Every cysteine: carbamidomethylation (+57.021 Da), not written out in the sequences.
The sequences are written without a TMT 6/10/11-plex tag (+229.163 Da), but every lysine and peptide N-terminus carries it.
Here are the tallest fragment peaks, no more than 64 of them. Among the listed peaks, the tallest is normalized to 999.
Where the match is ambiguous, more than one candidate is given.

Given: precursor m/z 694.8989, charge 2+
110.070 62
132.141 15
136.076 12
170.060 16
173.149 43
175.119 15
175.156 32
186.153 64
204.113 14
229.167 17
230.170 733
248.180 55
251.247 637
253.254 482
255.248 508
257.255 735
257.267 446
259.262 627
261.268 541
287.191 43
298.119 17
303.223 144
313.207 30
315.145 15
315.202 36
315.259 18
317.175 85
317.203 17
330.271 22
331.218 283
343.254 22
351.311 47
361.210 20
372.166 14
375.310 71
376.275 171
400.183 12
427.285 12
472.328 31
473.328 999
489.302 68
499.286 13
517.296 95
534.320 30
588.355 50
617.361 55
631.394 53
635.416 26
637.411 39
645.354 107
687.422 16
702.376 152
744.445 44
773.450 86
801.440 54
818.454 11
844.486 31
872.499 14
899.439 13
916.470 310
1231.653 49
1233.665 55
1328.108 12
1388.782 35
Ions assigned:
ion	m/z
cleaved tag	230.170
a1	303.223
b1	331.218
int(WQG)	372.166
y1	376.275
int(QGVD)	400.183
y2	473.328
a2	489.302
b2-18	499.286
b2	517.296
y3	588.355
a3	617.361
b3	645.354
y4	687.422
b4	702.376
y5	744.445
a5	773.450
b5	801.440
y6	872.499
b6-17	899.439
b6	916.470
parent	1388.782
Likeliest peptide: TWQGVDPK (99%)
Calculated mass: 1387.7865 Da; Explained intensity: 40%; From protein: Rab GDP dissociation inhibitor (MGAL_10B006587, A0A8B6BG90); Precursor neutral mass: 1387.783 Da; Order not shown by the fragments: none

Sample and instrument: Derived from Mytilus galloprovincialis. Recorded for this sample: material: oocytes; multiplexed conditions: seawater control, DMSO 1.5 M, ethylene glycol 1.5 M, each cryoprotectant with flash freezing or monitored slow freezing; fraction: 5. The proteins underwent trypsin digestion. Instrument for these spectra: LTQ Orbitrap Elite.